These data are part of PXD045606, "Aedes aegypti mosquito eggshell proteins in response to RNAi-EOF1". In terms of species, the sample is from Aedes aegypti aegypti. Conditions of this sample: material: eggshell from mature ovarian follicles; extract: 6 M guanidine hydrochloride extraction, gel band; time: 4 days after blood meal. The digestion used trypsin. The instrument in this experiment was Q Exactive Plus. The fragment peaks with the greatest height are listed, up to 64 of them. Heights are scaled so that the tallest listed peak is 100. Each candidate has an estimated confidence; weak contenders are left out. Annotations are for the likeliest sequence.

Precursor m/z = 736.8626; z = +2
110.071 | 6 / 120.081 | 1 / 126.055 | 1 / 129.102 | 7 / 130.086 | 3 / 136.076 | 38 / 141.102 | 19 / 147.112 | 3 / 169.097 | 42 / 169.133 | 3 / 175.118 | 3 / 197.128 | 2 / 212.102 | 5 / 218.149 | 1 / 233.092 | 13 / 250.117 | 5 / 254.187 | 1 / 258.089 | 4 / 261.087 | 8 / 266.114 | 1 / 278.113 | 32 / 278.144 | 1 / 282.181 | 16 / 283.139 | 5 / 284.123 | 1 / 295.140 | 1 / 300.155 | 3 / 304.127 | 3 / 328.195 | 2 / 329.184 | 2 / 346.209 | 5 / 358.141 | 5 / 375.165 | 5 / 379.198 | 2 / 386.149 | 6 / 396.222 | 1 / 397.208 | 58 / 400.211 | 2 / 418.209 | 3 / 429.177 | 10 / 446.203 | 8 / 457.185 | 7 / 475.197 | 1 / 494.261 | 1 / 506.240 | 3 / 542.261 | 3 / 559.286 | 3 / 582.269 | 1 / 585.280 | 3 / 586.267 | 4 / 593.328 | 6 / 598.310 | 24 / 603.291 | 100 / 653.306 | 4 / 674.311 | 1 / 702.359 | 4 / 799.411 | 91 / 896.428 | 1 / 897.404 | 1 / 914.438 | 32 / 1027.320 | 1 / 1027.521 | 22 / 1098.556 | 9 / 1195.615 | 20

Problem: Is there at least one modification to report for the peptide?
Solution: Yes. The peptide carries the following: carbamidomethylation on C10.

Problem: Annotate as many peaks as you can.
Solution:
- y1+ +K, 147.112
- y2+ +A, 218.149
- y3+ +Q, 346.209
- y4+ +C[Carbamidomethyl], 506.240
- y5+ +P, 603.291
- y6+ +V, 702.359
- y7+ +P, 799.411
- y7++, 400.211
- y8+ +D, 914.438
- y9+ +L, 1027.521
- y10+ +A, 1098.556
- y11+ +P, 1195.615
- y11++, 598.310
- b2+ +YN, 278.113
- b3+ +P, 375.165
- b4+ +A, 446.203
- b5+ +L, 559.286
- b6+ +D, 674.311
- y1-H2O+, 129.102
- y1-NH3+, 130.086
- y3-H2O+, 328.195
- y3-NH3+, 329.184
- y5-NH3+, 586.267
- y8-H2O+, 896.428
- y8-NH3+, 897.404
- b2-NH3+, 261.087
- b3-NH3+, 358.141
- b4-NH3+, 429.177
- b5-NH3+, 542.261
- a2+, 250.117
- a4+, 418.209
- internal-PA-CO, 141.102
- internal-PA, 169.097
- internal-PV-CO, 169.133
- internal-PV, 197.128
- internal-NP, 212.102
- internal-PC[Carbamidomethyl], 258.089
- internal-PAL, 282.181
- internal-NPA, 283.139
- internal-ALD, 300.155
- internal-PC[Carbamidomethyl]Q, 386.149
- internal-NPAL, 396.222
- internal-PALD, 397.208
- internal-PC[Carbamidomethyl]QA, 457.185
- internal-PALDP, 494.261
- internal-PVPC[Carbamidomethyl]Q, 582.269
- internal-PALDPV, 593.328
- internal-PVPC[Carbamidomethyl]QA, 653.306
- Y immonium, 136.076

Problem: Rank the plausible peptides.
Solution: YNPALDPVPC[Carbamidomethyl]QAK
Conf.: 0.99
Also possible: none found

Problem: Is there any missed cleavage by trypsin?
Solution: Zero missed sites.